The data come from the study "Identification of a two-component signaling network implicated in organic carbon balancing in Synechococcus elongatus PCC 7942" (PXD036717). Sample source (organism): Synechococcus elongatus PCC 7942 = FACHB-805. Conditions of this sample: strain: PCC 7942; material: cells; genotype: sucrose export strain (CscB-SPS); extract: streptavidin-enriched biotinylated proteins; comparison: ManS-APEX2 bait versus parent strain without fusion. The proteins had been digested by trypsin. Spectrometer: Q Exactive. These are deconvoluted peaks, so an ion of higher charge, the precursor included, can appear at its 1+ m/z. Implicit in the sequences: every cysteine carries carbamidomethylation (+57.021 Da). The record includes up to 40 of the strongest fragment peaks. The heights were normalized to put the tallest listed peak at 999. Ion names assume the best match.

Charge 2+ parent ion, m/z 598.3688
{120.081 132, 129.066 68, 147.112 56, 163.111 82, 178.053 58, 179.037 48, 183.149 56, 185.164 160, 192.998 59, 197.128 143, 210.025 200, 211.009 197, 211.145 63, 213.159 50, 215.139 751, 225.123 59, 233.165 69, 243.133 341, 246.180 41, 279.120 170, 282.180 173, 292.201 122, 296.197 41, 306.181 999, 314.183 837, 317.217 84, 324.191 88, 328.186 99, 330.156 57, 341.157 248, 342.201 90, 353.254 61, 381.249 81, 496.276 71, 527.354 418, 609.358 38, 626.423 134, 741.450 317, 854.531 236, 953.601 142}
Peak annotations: 147.112 -> y1, 246.180 -> y2, 317.217 -> y3, 527.354 -> y5, 626.423 -> y6, 741.450 -> y7, 854.531 -> y8, 953.601 -> y9, 243.133 -> b2, 342.201 -> b3, 225.123 -> b2-H2O, 324.191 -> b3-H2O, 215.139 -> a2, 282.180 -> internal PLA, 328.186 -> internal VID, 381.249 -> internal VPLA
Best candidate: EIVIDVPLAVK
Chance of being right: 99%
PTMs: none
Molecular formula: C56H98N12O16
Theoretical neutral mass: 1194.7224 Da
Precursor error: +0.6 ppm
Share of listed intensity explained: 44%
Cleavages seen: 8 of 10
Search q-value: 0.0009
Source protein: Photosystem I reaction center subunit III (psaF, P31083)
Taxon: Synechococcus sp.
Neutral mass: 1194.723 Da